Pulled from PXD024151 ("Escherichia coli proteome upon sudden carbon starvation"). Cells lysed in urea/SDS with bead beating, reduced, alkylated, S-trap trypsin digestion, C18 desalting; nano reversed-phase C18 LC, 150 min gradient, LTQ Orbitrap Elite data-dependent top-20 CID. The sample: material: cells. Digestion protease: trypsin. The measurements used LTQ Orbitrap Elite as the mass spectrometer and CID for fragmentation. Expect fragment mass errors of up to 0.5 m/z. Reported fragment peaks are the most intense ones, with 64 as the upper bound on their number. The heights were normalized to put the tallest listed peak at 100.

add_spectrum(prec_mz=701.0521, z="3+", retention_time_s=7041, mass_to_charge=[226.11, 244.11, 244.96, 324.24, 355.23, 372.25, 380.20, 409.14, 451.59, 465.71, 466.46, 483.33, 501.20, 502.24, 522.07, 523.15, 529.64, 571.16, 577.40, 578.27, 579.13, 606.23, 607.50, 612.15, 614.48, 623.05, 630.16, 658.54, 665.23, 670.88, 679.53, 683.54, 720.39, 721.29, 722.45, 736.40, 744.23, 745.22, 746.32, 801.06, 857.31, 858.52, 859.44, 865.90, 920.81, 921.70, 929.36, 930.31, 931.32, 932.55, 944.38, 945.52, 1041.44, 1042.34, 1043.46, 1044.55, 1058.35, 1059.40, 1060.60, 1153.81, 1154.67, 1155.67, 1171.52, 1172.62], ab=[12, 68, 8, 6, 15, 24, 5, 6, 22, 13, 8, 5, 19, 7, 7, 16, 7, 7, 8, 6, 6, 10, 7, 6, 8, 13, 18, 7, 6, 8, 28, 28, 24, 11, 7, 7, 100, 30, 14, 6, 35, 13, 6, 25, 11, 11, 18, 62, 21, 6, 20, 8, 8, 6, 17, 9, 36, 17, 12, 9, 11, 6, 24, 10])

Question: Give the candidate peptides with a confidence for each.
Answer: IEHLINPILNSLNEEQPK (99%)

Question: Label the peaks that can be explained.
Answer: 244.11 [y2], 372.25 [y3], 380.20 [b3], 409.14 [b7^2], 465.71 [b8^2], 501.20 [y4], 502.24 [y4 iso1], 522.07 [b9^2], 529.64 [y9^2], 579.13 [b10^2], 606.23 [b5], 612.15 [y5-18], 623.05 [b11^2], 630.16 [y5], 679.53 [b12^2], 720.39 [b6], 721.29 [b6 iso1], 736.40 [b13^2], 744.23 [y6], 745.22 [y6 iso1], 801.06 [b14^2], 857.31 [y7], 865.90 [b15^2], 929.36 [b16^2], 930.31 [y16^2 or b8], 944.38 [y8], 945.52 [y8 iso1], 1043.46 [b9], 1044.55 [b9 iso1], 1058.35 [y9], 1059.40 [y9 iso1], 1171.52 [y10], 1172.62 [y10 iso1]

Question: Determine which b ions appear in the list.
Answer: b3, b5, b6, b7, b8, b9, b10, b11, b12, b13, b14, b15 and b16.

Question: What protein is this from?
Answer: Flagellar motor switch protein FliM (fliM, P06974), residues 317 to 334.

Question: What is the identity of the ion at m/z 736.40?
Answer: The annotation at m/z 736.40 is b13^2, which stands for the first 13 residues (IEHLINPILNSLN), charge 2+.

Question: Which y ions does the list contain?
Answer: y2, y3, y4, y5, y6, y7, y8, y9 and y10.